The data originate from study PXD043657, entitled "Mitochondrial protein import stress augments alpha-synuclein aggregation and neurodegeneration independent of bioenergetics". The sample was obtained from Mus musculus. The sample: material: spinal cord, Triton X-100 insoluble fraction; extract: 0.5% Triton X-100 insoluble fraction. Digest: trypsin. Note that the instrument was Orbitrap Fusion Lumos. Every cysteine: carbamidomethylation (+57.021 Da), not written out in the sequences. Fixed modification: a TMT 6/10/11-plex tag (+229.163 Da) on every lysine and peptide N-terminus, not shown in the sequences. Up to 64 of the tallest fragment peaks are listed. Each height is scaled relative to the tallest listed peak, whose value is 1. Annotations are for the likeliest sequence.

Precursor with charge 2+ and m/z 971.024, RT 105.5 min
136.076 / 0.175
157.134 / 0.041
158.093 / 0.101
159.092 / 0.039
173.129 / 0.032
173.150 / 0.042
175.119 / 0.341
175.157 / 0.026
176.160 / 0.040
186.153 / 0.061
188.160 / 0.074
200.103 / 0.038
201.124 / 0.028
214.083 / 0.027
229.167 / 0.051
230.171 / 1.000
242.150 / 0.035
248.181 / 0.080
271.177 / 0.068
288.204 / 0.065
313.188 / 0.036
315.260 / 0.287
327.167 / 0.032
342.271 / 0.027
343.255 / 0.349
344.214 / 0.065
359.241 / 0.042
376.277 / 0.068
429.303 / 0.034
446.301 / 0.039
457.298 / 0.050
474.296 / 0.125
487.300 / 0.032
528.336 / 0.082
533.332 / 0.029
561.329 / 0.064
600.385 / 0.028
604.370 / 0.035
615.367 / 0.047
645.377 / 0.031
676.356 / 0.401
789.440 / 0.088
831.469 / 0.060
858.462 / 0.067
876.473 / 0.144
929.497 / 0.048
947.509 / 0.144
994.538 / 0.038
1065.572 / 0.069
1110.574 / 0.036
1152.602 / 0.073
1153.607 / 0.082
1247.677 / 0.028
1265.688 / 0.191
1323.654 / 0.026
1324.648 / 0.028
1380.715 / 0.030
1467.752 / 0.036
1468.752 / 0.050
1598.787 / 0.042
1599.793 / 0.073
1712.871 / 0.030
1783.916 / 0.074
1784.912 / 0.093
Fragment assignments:
m/z 175.119: y1 +R
m/z 288.204: y2 +L
m/z 359.241: y3 +A
m/z 487.300: y4 +Q
m/z 600.385: y5 +I
m/z 831.469: y8 +GSS
m/z 994.538: y9 +Y
m/z 1065.572: y10 +A
m/z 1152.602: y11 +S
m/z 1265.688: y12 +L
m/z 1380.715: y13 +D
m/z 1467.752: y14 +S
m/z 1598.787: y15 +M
m/z 343.255: b1 +L
m/z 474.296: b2 +M
m/z 561.329: b3 +S
m/z 676.356: b4 +D
m/z 789.440: b5 +L
m/z 876.473: b6 +S
m/z 947.509: b7 +A
m/z 1110.574: b8 +Y
m/z 158.093: y1-NH3
m/z 271.177: y2-NH3
m/z 1247.677: y12-H2O
m/z 858.462: b6-H2O
m/z 929.497: b7-H2O
m/z 1323.654: b11-H2O
m/z 315.260: a1
m/z 446.301: a2
m/z 533.332: a3
m/z 173.129: int(LS-CO)
m/z 200.103: int(QA)
m/z 201.124: int(LS)
m/z 242.150: int(IQ)
m/z 313.188: int(IQA)
m/z 136.076: imm. Y
m/z 230.171: tag ion
m/z 1153.607: y11 isotope
m/z 1324.648: b11-H2O isotope
m/z 1468.752: y14 isotope
m/z 1599.793: y15 isotope
Best match: LMSDLSAYGSSIQALR (prob. 0.99)
Calculated mass: 1940.0240 Da
Explained intensity: 80%
Backbone bonds with an ion: 13 of 15
Precursor neutral mass: 1940.033 Da
Termini: one end was not made by the enzyme